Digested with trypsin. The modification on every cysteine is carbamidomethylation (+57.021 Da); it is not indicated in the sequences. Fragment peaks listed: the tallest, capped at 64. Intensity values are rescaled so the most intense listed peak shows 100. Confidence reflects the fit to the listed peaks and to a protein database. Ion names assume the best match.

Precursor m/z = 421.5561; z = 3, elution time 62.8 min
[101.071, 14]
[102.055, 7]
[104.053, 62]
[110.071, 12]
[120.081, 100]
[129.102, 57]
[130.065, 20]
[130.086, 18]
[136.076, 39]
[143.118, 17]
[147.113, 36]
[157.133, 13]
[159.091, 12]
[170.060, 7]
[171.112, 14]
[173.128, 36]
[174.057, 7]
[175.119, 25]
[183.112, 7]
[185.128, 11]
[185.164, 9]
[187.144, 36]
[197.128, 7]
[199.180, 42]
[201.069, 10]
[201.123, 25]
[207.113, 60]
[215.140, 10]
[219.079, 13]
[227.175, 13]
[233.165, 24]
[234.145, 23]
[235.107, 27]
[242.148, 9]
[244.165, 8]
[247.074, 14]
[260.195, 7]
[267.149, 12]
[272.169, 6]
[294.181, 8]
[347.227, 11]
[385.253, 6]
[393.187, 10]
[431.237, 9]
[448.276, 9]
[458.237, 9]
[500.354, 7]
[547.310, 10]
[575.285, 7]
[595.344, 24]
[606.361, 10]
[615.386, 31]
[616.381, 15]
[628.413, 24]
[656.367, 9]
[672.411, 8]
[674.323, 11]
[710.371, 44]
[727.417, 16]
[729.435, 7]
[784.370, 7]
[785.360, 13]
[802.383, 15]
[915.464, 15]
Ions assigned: 101.07 -> immonium Q; 110.07 -> immonium H; 120.08 -> immonium F; 129.10 -> y1-18; 130.09 -> y1-17; 147.11 -> y1; 173.13 -> a2; 183.11 -> b2-18; 201.12 -> b2; 294.18 -> y2; 393.19 -> y6-17(2+); 431.24 -> y3; 458.24 -> y7(2+); 575.29 -> y9(2+); 674.32 -> y5; 784.37 -> y6-18; 785.36 -> y6-17; 802.38 -> y6; 915.46 -> y7
Rank 1: LSFLQQDHFK
Est. probability: 99%
Other possibilities: none close
Chemical formula: C59H87N15O16
Precursor mass error: +0.8 ppm
Precursor neutral mass: 1261.646 Da
Order taken from the database: Q6-D7